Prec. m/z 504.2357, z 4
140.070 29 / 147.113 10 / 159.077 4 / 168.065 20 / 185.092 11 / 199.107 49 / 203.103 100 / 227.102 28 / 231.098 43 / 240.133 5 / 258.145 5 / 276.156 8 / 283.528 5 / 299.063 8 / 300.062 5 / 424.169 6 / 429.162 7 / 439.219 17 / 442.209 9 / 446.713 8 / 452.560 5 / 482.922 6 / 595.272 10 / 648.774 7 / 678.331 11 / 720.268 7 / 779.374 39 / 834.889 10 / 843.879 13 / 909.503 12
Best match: TEPESN[Deamidated]GHDHAGTIKYEK
Reliability: fairly confident
Precursor error: +3.0 ppm; Explained intensity: 76%; Cleavages seen: 8 of 17; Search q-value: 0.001; Neutral mass: 2012.914 Da; Order taken from the database: T1-E2, S5-N6, G7-H10, A11-K15
Annotated peaks: {"203.10": "a2+", "199.11": "EP-CO internal", "231.10": "b2+", "779.37": "y14++", "227.10": "EP internal", "439.22": "y3+", "843.88": "y15++", "909.50": "y8+", "678.33": "y12++", "147.11": "y1+", "595.27": "y16+++", "834.89": "y15-H2O++", "276.16": "y2+", "446.71": "y16++++", "429.16": "PESN[Deamidated] internal", "452.56": "y12+++", "258.15": "y2-H2O+", "159.08": "GT internal"}

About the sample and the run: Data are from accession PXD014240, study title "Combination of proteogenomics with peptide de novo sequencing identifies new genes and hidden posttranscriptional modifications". The sample is from Sordaria macrospora. Sample conditions: strain: R19027 (wild type); genotype: wild type; genome: PRJNA391581; material: mycelium; time: 7 days; medium: BMM liquid medium; method: trypsin digestion, pH 8. The sample was digested using trypsin.